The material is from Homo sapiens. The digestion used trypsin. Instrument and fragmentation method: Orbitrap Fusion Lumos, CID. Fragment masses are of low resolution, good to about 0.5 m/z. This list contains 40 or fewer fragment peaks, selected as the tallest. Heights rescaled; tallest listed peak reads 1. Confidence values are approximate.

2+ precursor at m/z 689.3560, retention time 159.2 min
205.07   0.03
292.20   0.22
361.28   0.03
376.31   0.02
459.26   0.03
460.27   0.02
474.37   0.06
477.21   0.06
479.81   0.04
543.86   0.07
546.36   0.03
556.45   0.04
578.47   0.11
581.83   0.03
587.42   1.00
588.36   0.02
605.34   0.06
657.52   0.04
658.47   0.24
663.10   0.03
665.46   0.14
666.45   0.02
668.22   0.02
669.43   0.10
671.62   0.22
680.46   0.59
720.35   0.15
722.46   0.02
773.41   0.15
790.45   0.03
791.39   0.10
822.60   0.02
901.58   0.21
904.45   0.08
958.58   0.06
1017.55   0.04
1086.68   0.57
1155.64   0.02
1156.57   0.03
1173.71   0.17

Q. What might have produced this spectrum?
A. [TMT6plex]-MLLADQGQSW, 0.99

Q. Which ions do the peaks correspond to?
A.
587.42 b3
680.46 p-H2O 2+
1086.68 b8
658.47 b4
292.20 y2
901.58 b6
1173.71 b9
773.41 b5 or y7-H2O
720.35 y6
791.39 y7
904.45 y8
605.34 y5
477.21 y4
474.37 b2
958.58 b7
1017.55 y9
459.26 y4-H2O
205.07 y1
361.28 b1
1156.57 b9-NH3
1155.64 b9-H2O

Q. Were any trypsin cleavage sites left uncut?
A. It has none.

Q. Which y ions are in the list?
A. y1, y2, y4, y5, y6, y7, y8 and y9.